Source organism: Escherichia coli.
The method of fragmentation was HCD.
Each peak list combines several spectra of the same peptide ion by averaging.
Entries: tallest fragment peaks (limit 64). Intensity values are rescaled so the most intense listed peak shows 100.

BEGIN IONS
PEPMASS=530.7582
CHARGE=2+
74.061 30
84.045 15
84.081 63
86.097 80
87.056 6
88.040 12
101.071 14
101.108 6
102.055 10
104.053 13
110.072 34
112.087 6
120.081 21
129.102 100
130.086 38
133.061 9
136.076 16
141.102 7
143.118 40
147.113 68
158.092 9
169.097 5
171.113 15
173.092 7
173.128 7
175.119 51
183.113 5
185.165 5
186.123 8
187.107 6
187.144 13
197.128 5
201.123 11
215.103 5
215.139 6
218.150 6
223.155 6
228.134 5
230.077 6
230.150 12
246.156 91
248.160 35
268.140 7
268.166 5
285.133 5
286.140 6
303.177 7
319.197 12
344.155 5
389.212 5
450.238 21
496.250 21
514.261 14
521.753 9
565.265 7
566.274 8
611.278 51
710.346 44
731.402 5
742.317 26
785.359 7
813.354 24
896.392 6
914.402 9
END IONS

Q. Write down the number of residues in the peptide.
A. A total of 9 residues.

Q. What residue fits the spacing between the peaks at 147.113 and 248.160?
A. Difference 101.047, in line with threonine (T) (residue mass 101.048).

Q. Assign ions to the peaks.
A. 147.113: y1 +K, 248.160: y2 +T, 319.197: y3 +A, 450.238: y4 +M, 565.265: y5 +N[+0.9840], 268.140: b2 +Q[-17.0265]R, 496.250: b4 +LD, 611.278: b5 +N[+0.9840], 742.317: b6 +M, 813.354: b7 +A, 914.402: b8 +T, 129.102: y1-H2O, 130.086: y1-NH3, 230.150: y2-H2O, 896.392: b8-H2O, 84.045: a1, 785.359: a7, 521.753: p-H2O 2+, 74.061: imm T, 84.081: imm K-NH3, 86.097: imm L/I, 88.040: imm D, 101.108: imm K, 104.053: imm M, 112.087: imm R-NH3

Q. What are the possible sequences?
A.
1. Q[-17.0265]RLDN[+0.9840]MATK (0.99)

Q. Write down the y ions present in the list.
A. y1, y2, y3, y4 and y5.

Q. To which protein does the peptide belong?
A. Major outer membrane lipoprotein Lpp (lpp, P69776), residues 67 to 75.